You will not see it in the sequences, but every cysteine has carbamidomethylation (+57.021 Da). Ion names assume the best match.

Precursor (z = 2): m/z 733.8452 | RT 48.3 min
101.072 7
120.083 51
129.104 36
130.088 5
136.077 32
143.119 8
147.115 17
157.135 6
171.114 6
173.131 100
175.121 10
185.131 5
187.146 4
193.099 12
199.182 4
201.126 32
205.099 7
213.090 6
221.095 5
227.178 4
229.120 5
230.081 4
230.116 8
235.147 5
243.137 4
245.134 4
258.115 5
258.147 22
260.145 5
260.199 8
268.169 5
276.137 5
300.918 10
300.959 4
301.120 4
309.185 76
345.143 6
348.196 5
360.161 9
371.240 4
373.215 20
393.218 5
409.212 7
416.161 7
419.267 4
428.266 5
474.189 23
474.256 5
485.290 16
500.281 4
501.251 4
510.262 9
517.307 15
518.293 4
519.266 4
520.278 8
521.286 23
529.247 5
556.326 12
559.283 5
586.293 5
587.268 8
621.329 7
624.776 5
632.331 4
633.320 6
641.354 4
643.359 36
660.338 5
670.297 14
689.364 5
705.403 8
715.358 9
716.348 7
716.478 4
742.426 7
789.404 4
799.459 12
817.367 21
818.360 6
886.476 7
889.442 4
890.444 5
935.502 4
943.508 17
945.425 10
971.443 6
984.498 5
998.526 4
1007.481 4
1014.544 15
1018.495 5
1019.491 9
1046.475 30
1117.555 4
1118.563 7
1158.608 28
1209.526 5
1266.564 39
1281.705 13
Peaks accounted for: 101.072 -> imm(Q); 120.083 -> imm(F); 129.104 -> y1-H2O; 130.088 -> y1-NH3; 136.077 -> imm(Y); 147.115 -> y1; 173.131 -> a2; 201.126 -> b2; 258.147 -> b3; 409.212 -> y3; 510.262 -> y4; 624.776 -> y10-H2O 2+; 670.297 -> y5; 817.367 -> y6; 945.425 -> y7; 1046.475 -> y8; 1209.526 -> y9; 1266.564 -> y10
Putative peptide: SIGYTQFCTFDK
Estimated probability: 0.99
Mods: only the fixed ones; Formula: C66H95N15O21S; Mass error: +14.4 ppm; Matched intensity: 39%; Bonds covered: 9 of 11; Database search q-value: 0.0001; Stretches of unproven order: S1-I2, F10-D11

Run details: Experimental condition: material: bacterial cells; medium: meat simulation medium; time: exponential growth phase. Digestion of the proteins employed trypsin. Instrument: Q Exactive HF-X; fragmentation: HCD.